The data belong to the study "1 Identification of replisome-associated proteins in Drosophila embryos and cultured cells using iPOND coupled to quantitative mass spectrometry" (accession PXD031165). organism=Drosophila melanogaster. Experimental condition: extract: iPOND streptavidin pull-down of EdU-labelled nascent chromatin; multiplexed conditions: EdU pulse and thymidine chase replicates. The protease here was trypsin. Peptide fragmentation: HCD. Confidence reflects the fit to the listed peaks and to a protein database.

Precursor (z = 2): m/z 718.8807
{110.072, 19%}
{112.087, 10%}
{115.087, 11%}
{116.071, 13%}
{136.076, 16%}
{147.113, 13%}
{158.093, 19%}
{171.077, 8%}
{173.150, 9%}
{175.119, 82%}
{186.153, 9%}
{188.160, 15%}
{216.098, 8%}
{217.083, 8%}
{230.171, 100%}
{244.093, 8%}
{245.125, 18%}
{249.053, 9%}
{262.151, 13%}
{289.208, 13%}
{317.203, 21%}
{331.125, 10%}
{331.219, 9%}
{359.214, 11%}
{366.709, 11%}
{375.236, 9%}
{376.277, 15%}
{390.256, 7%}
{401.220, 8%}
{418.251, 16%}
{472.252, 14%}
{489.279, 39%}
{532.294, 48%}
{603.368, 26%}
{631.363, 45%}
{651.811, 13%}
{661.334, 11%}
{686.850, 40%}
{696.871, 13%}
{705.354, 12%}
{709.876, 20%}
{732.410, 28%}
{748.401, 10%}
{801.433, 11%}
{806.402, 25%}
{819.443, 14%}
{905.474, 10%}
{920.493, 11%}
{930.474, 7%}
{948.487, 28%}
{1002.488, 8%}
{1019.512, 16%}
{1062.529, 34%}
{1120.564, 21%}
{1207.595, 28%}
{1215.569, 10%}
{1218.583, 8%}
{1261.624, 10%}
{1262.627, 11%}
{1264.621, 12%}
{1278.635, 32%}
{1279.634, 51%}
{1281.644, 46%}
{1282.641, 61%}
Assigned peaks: 175.119 [y1], 262.151 [y2], 375.236 [y3], 489.279 [y4], 705.354 [y6], 806.402 [y7], 905.474 [y8], 1019.512 [y9], 1120.564 [y10], 317.203 [b1], 418.251 [b2], 532.294 [b3], 631.363 [b4], 732.410 [b5], 819.443 [b6], 948.487 [b7], 1062.529 [b8], 158.093 [y1-NH3], 245.125 [y2-NH3], 472.252 [y4-NH3], 1002.488 [y9-NH3], 801.433 [b6-H2O], 930.474 [b7-H2O], 289.208 [a1], 390.256 [a2], 603.368 [a4], 920.493 [a7], 709.876 [precursor-H2O^2], 216.098 [int. TN], 217.083 [int. SE], 244.093 [int. EN], 331.125 [int. SEN], 112.087 [immonium R-NH3], 230.171 [intact tag]
Top candidate: [+229.1629]-STNVTSENLSR
Assignment confidence: confident, 99%
Modified residues: a TMT 6/10/11-plex tag on the N-terminus
Monoisotopic mass: 1435.7470 Da
Precursor error: -0.1 ppm
Matched intensity: 59%
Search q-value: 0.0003
Neutral mass: 1435.747 Da
Termini: one end was not made by the enzyme
Residues whose order the peaks leave open: none